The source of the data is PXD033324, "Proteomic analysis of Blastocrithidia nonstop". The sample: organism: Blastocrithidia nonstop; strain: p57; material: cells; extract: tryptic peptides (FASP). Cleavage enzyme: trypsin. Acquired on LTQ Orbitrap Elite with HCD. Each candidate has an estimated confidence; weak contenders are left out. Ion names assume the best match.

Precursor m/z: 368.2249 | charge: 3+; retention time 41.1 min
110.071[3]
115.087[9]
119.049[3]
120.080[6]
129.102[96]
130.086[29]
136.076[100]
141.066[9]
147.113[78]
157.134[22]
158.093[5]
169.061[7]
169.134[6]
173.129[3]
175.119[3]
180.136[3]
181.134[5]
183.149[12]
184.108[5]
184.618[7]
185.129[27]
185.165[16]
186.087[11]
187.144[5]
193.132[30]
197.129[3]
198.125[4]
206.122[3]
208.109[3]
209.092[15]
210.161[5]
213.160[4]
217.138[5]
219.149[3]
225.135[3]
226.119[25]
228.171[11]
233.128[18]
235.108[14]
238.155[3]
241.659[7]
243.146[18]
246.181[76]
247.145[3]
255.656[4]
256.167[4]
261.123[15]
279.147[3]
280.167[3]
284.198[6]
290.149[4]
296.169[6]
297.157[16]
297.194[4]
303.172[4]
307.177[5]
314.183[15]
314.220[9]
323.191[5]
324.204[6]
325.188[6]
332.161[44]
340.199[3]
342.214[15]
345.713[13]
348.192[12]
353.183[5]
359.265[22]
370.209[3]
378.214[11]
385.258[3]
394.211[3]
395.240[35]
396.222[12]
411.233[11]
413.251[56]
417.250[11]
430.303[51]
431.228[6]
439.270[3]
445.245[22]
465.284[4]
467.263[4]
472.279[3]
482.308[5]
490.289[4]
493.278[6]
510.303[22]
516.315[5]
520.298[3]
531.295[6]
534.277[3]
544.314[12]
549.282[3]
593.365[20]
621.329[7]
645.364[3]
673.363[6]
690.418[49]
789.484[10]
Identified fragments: 147.113 y(1), 246.181 y(2), 359.265 y(3), 180.136 y(3)(2+), 430.303 y(4), 593.365 y(5), 690.418 y(6), 345.713 y(6)(2+), 789.484 y(7), 516.315 y(9)(2+), 186.087 b(2), 314.183 b(3), 413.251 b(4), 510.303 b(5), 255.656 b(5)(2+), 673.363 b(6), 129.102 y(1)-18, 130.086 y(1)-17, 228.171 y(2)-18, 169.061 b(2)-17, 296.169 b(3)-18, 297.157 b(3)-17, 396.222 b(4)-17, 198.125 b(4)-18(2+), 493.278 b(5)-17, 158.093 a(2), 385.258 a(4), 482.308 a(5), 157.134 internal AI-28, 169.134 internal VP-28, 185.129 internal AI, 185.165 internal IV-28, 197.129 internal VP, 213.160 internal IV, 233.128 internal PY-28, 235.108 internal YA, 243.146 internal NK, 261.123 internal PY, 284.198 internal AIV, 332.161 internal PYA, 342.214 internal NKV, 348.192 internal YAI, 431.228 internal VPYA, 439.270 internal NKVP, 445.245 internal PYAI, 544.314 internal PYAIV, 136.076 imm. Y
Suggested sequence: ANKVPYAIVK
Probability correct: 99%
Modified residues: none; Chemical formula: C52H87N13O13; Theoretical neutral mass: 1101.6546 Da; Precursor mass error: -1.6 ppm; Matched intensity: 74%; Cleavages seen: 9 of 9; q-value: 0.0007; Measured neutral mass: 1101.653 Da; Order not shown by the fragments: none